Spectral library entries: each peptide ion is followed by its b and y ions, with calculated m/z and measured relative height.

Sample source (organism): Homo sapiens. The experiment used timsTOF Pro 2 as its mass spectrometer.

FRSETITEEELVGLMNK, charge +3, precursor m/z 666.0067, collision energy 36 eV
261.156 16 y_2
304.177 15 b_2
331.189 21 y_6²⁺
392.196 26 y_3
418.219 24 b_7²⁺
482.740 15 b_8²⁺
505.280 18 y_4
520.251 17 b_4
547.262 16 b_9²⁺
562.302 100 y_5
581.295 15 y_10²⁺
611.783 9 b_10²⁺
621.299 85 b_5
661.370 35 y_6
668.325 19 b_11²⁺
688.361 5 y_12²⁺
734.383 49 b_6
746.370 14 b_13²⁺
774.454 38 y_7
835.431 37 b_7
903.497 34 y_8
964.473 30 b_8
1032.539 33 y_9
1093.516 13 b_9
1161.582 7 y_10
1222.559 36 b_10
1262.630 15 y_11
1335.643 11 b_11
1491.733 6 b_13

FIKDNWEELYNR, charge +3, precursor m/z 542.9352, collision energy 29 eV
289.162 57 y_2
402.706 100 b_6²⁺
412.201 5 y_6²⁺
452.225 50 y_3
504.282 38 b_4
565.309 50 y_4
618.325 37 b_5
683.823 60 y_10²⁺
694.352 75 y_5
804.404 25 b_6
823.394 74 y_6
933.446 22 b_7
1062.489 39 b_8
1238.544 33 y_9

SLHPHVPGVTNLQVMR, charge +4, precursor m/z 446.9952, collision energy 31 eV
306.159 33 y_2
336.185 28 b_6²⁺
338.182 42 b_3
405.228 100 y_3
413.222 79 b_8²⁺
513.280 32 b_10²⁺
533.286 44 y_4
572.294 68 b_5
646.370 23 y_5
671.362 78 b_6
724.396 32 y_13²⁺
760.413 55 y_6
768.415 18 b_7
825.437 52 b_8
861.461 8 y_7
924.505 27 b_9
1017.551 28 y_9
1025.553 16 b_10
1139.596 11 b_11

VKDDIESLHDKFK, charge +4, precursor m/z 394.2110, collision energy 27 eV
228.171 47 b_2
294.181 56 y_2
337.685 29 y_5²⁺
343.198 71 b_3
394.227 44 y_6²⁺
422.276 8 y_3
437.743 39 y_7²⁺
458.225 58 b_4
502.264 100 y_8²⁺
537.303 57 y_4
571.309 19 b_5
673.833 43 y_11²⁺
674.362 67 y_5
787.446 49 y_6
874.478 66 y_7
1003.521 16 y_8

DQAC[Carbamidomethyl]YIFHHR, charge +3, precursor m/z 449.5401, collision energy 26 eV
244.093 47 b_2
298.656 49 y_4²⁺
312.178 43 y_2
315.130 16 b_3
355.198 29 y_5²⁺
436.730 57 y_6²⁺
449.237 37 y_3
516.745 100 y_7²⁺
552.264 78 y_8²⁺
596.305 86 y_4
709.389 81 y_5
872.453 21 y_6
1032.483 22 y_7
1103.520 11 y_8

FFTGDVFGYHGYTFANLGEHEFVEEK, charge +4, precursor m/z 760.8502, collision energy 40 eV
295.144 54 b_2
326.171 49 y_5²⁺
405.198 50 y_3
459.222 41 y_7²⁺
504.266 53 y_4
552.254 56 y_9²⁺
608.796 44 y_10²⁺
614.775 14 b_11²⁺
651.335 43 y_5
665.817 66 y_11²⁺
780.377 54 y_6
917.436 42 y_7
935.436 45 y_16²⁺
1003.966 100 y_17²⁺
1034.462 42 b_9
1046.479 11 y_8
1085.497 49 y_18²⁺
1103.500 20 y_9
1114.008 43 y_19²⁺
1187.542 58 y_20²⁺
1195.529 4 b_21²⁺
1237.077 37 y_21²⁺
1323.101 39 y_23²⁺
1330.627 17 y_11
1401.664 21 y_12

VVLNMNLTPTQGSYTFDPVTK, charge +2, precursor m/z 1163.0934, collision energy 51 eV
347.229 47 y_3
426.271 100 b_4
444.282 88 y_4
557.312 84 b_5
559.309 64 y_5
671.354 64 b_6
706.377 57 y_6
784.439 58 b_7
807.425 86 y_7
885.486 86 b_8
970.488 71 y_8
1083.587 41 b_10
1114.542 60 y_10
1211.645 53 b_11
1242.600 47 y_11
1268.667 64 b_12
1440.701 88 y_13
1541.748 65 y_14

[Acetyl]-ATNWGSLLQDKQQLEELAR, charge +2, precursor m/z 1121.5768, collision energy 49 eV
617.325 63 y_5
659.278 100 b_6
772.362 35 b_7
1114.621 38 y_9
1229.648 51 y_10
1256.627 24 b_11
1357.707 43 y_11

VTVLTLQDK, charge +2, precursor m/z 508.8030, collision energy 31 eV
390.198 86 y_3
604.330 63 y_5
717.414 100 y_6
816.483 83 y_7
917.530 50 y_8

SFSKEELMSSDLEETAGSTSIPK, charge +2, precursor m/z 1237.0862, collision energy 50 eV
444.282 9 y_4
689.383 93 y_7
760.420 62 y_8
861.468 53 y_9
952.444 100 b_8
1119.553 41 y_11
1126.509 9 b_10
1232.637 60 y_12
1347.664 42 y_13
1483.662 9 b_13

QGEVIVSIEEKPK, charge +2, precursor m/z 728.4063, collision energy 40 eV
244.166 58 y_2
315.130 100 b_3
372.261 68 y_3
414.198 42 b_4
501.303 86 y_4
527.282 68 b_5
626.351 38 b_6
630.346 91 y_5
713.383 23 b_7
743.430 74 y_6
830.462 99 y_7
929.530 70 y_8
955.509 29 b_9
1042.614 56 y_9
1084.552 38 b_10
1141.683 62 y_10
1327.747 19 y_12